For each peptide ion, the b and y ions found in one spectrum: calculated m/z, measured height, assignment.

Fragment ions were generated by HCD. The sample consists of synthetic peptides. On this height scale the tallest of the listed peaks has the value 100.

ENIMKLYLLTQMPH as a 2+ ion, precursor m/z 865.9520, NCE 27
156.077/16 y1
244.093/18 b2
253.130/100 y2
357.177/33 b3
384.170/14 y3
488.217/4 b4
512.229/4 y4
613.276/27 y5
622.347/8 y10(2+)
687.867/5 y11(2+)
726.360/23 y6
729.396/20 b6
801.431/3 y13(2+)
839.444/19 y7
892.460/14 b7
1002.508/31 y8
1005.544/12 b8
1115.592/23 y9
1118.628/11 b9
1243.687/13 y10
1347.734/10 b11
1374.727/9 y11
1478.775/16 b12

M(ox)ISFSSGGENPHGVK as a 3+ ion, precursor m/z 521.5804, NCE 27
147.113/7 y1
220.634/1 y4(2+)
246.181/2 y2
261.127/31 b2
269.161/5 y5(2+)
303.203/12 y3
326.182/5 y6(2+)
348.159/9 b3
390.704/1 y7(2+)
419.214/5 y8(2+)
440.262/4 y4
447.725/15 y9(2+)
491.241/23 y10(2+)
495.227/2 b4
534.757/46 y11(2+)
537.314/22 y5
582.259/2 b5
608.291/23 y12(2+)
630.769/1 b12(2+)
651.357/10 y6
651.807/100 y13(2+)
659.280/1 b13(2+)
669.291/1 b6
708.349/8 y14(2+)
726.313/1 b7
780.400/3 y7
783.334/1 b8
837.421/7 y8
894.443/13 y9
912.377/1 b9
981.475/9 y10
1026.420/1 b10
1068.507/14 y11

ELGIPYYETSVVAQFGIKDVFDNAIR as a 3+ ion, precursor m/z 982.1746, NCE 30
175.119/4 y1
243.134/9 b2
300.155/70 b3
413.239/6 b4
473.283/26 y4
735.378/6 y6
797.423/8 y14(2+)
834.447/8 y7
940.007/7 y17(2+)
949.474/15 y8
990.531/17 y18(2+)
1055.052/19 y19(2+)
1077.569/15 y9
1136.584/30 y20(2+)
1190.653/5 y10
1218.116/7 y21(2+)
1247.674/17 y11
1266.642/100 y22(2+)
1394.743/17 y12
1593.838/6 y14
1692.907/8 y15

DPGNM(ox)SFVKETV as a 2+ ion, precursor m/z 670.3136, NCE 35
118.086/45 y1
213.087/81 b2
219.134/89 y2
270.108/37 b3
348.177/6 y3
384.151/47 b4
476.271/100 y4
531.187/28 b5
561.250/8 b10(2+)
575.340/31 y5
611.774/4 b11(2+)
612.800/15 y11(2+)
618.219/16 b6
722.408/10 y6
765.287/37 b7
809.440/15 y7
864.356/48 b8
956.476/9 y8
992.451/6 b9
1070.519/6 y9
1121.493/4 b10
1127.540/7 y10

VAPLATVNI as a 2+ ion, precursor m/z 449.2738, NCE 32
132.102/100 y1
171.113/46 b2
246.145/56 y2
268.166/22 b3
381.250/14 b4
452.287/17 b5
553.334/20 b6
727.435/10 y7

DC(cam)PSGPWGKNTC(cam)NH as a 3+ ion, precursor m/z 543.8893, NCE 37
156.077/100 y1
270.120/4 y2
276.065/7 b2
430.150/2 y3
508.722/1 y8(2+)
531.198/3 y4
557.248/5 y9(2+)
585.759/6 y10(2+)
629.275/7 y11(2+)
645.241/4 y5
677.802/8 y12(2+)
773.336/3 y6
830.357/8 y7
1016.437/4 y8

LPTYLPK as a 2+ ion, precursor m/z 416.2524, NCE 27
147.113/3 y1
211.144/5 b2
244.166/21 y2
311.184/1 y5(2+)
312.192/1 b3
357.250/5 y3
359.710/100 y6(2+)
475.255/9 b4
520.313/8 y4
588.339/1 b5
621.361/23 y5
685.392/1 b6
718.413/34 y6

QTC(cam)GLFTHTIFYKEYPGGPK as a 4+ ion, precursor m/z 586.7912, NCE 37
147.113/10 y1
228.134/8 y5(2+)
230.114/6 b2
244.166/20 y2
301.187/17 y3
358.208/14 y4
438.235/8 y8(2+)
455.261/100 y5
512.933/5 y13(3+)
519.766/4 y9(2+)
546.616/3 y14(3+)
593.301/7 y10(2+)
595.638/6 y15(3+)
618.325/36 y6
649.843/3 y11(2+)
652.340/4 y17(3+)
700.366/10 y12(2+)
747.367/47 y7
768.896/13 y13(2+)
819.420/13 y14(2+)
875.462/20 y8
892.954/6 y15(2+)
1038.526/11 y9
1185.594/14 y10
1298.678/5 y11
1399.726/6 y12

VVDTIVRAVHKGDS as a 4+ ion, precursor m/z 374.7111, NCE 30
106.050/11 y1
199.144/12 b2
221.077/2 y2
272.130/3 y5(2+)
361.209/3 y10(3+)
394.891/6 y11(3+)
406.193/57 y4
415.219/2 b4
435.233/10 y8(2+)
484.767/83 y9(2+)
541.309/87 y10(2+)
543.252/26 y5
591.833/71 y11(2+)
638.380/2 b12(2+)
642.321/3 y6
649.347/100 y12(2+)
713.358/3 y7
854.509/2 b8
869.459/3 y8
968.527/5 y9

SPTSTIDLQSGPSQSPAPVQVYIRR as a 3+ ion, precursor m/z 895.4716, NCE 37
175.119/86 y1
185.092/79 b2
286.140/33 b3
474.219/13 b5
515.811/22 y8(2+)
599.856/14 y10(2+)
643.372/14 y11(2+)
707.402/12 y12(2+)
750.918/11 y13(2+)
799.444/23 y14(2+)
827.955/37 y15(2+)
871.471/65 y16(2+)
935.500/42 y17(2+)
992.042/100 y18(2+)
1030.616/12 y8
1049.556/72 y19(2+)
1106.098/42 y20(2+)
1156.621/26 y21(2+)
1198.705/17 y10
1200.138/43 y22(2+)
1250.661/32 y23(2+)

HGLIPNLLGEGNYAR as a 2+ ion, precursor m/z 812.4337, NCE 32
175.119/3 y1
195.088/28 b2
246.156/1 y2
308.172/47 b3
421.256/32 b4
518.309/1 b5
523.262/1 y4
580.284/7 y5
602.309/4 y11(2+)
632.352/1 b6
658.852/1 y12(2+)
709.326/1 y6
745.436/2 b7
766.348/8 y7
858.520/1 b8
879.432/7 y8
992.516/3 y9
1106.559/3 y10
1203.612/100 y11
1316.696/12 y12
1429.780/7 y13
1449.749/1 b14
1486.801/9 y14

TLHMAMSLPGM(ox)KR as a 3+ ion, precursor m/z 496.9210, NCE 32
175.119/25 y1
215.139/9 b2
302.665/65 y5(2+)
352.198/25 b3
359.207/2 y6(2+)
483.238/11 b4
507.271/18 y4
554.276/19 b5
569.282/4 y10(2+)
604.324/100 y5
637.812/4 y11(2+)
685.316/12 b6
772.348/25 b7
804.440/4 y7
1006.517/4 y9

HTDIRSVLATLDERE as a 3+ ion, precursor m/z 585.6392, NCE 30
148.060/75 y1
239.114/19 b2
304.162/14 y2
354.141/16 b3
433.204/89 y3
461.759/18 b8(2+)
497.277/15 b9(2+)
547.801/13 b10(2+)
661.857/29 b12(2+)
701.388/100 y12(2+)
758.902/34 y13(2+)
762.363/11 y6
804.429/14 b14(2+)
809.426/74 y14(2+)
809.426/74 b7
833.400/16 y7

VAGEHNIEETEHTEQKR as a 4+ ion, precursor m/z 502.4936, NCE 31
171.113/9 b2
175.119/4 y1
361.185/1 b7(2+)
399.714/4 y6(2+)
431.272/1 y3
464.236/2 y7(2+)
490.228/2 b9(2+)
494.236/6 b5
514.760/3 y8(2+)
550.933/16 y13(3+)
560.315/4 y4
579.281/7 y9(2+)
593.947/2 y14(3+)
608.279/3 b6
612.954/50 y15(3+)
636.633/100 y16(3+)
643.802/8 y10(2+)
661.363/7 y5
700.344/4 y11(2+)
757.366/9 y12(2+)
798.422/3 y6
825.895/3 y13(2+)